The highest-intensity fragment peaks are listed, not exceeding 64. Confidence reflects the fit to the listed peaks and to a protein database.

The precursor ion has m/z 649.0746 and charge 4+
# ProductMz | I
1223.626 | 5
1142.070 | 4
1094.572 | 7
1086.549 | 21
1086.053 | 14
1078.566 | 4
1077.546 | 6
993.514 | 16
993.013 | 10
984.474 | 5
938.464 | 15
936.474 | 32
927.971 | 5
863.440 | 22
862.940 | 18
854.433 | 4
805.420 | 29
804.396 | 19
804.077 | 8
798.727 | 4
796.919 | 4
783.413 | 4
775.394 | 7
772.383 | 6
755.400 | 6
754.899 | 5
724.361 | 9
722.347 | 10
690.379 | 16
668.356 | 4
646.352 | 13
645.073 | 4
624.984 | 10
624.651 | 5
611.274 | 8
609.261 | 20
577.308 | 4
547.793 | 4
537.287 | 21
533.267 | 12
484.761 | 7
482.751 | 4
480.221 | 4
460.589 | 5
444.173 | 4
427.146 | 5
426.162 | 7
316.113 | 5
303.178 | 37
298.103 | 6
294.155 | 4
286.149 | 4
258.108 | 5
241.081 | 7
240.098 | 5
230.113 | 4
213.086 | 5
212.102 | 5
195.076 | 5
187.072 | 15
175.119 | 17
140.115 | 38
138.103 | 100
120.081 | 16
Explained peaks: 175.119 -> y1+ +R | 303.178 -> y2+ +Q | 533.267 -> y4+ +TE | 646.352 -> y5+ +I | 775.394 -> y6+ +E | 938.464 -> y7+ +Y | 1094.572 -> y8+ +K(+28.03) | 547.793 -> y8++ | 1223.626 -> y9+ +E | 690.379 -> y10++ +K(+28.03) | 460.589 -> y10+++ | 754.899 -> y11++ +E | 805.420 -> y12++ +T | 537.287 -> y12+++ | 862.940 -> y13++ +D | 936.474 -> y14++ +F | 624.651 -> y14+++ | 993.013 -> y15++ +I | 1086.053 -> y17++ +GE | 724.361 -> y17+++ | 294.155 -> b2+ +(+28.03)-HQ | 212.102 -> b3++ +E | 480.221 -> b4+ +G | 609.261 -> b5+ +E | 722.347 -> b6+ +I | 286.149 -> y2-NH3+ | 1077.546 -> y8-NH3+ | 796.919 -> y12-NH3++ | 854.433 -> y13-NH3++ | 927.971 -> y14-NH3++ | 1142.070 -> y18-NH3++ | 138.103 -> a1+ | 187.072 -> EG internal | 230.113 -> QE-CO internal | 240.098 -> QE-H2O internal | 258.108 -> QE internal | 298.103 -> EGE-H2O internal | 316.113 -> EGE internal | 444.173 -> QEGE internal | 120.081 -> immonium F | 624.984 -> y14+++ isotope | 755.400 -> y11++ isotope | 863.440 -> y13++ isotope | 993.514 -> y15++ isotope | 1086.549 -> y17++ isotope
Hits: {"(+28.03)-HQEGEIFDTEK(+28.03)EK(+28.03)YEITEQR": "very likely"}
Modified residues: dimethylation on the N-terminus, dimethylation on K11 and dimethylation on K13
Monoisotopic mass: 2592.2708 Da
Share of listed intensity explained: 80%
Bonds covered: 17 of 19
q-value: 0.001
Source protein: Large ribosomal subunit protein eL6 (Rpl6, P47911)
Species: Mus musculus
Observed mass: 2592.269 Da
Residues whose order the peaks leave open: H1-Q2, T17-E18

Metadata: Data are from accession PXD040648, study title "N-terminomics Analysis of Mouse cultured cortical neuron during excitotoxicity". The biological material was derived from Mus musculus. Conditions of this sample: strain: C57BL/6; material: primary cortical neurons (embryonic, 7 days in vitro); medium: neurobasal medium with B27; extract: N-terminal peptide enrichment (TAILS); fraction: fraction 2. enzyme=trypsin. How were the spectra acquired? On LTQ Orbitrap, using HCD.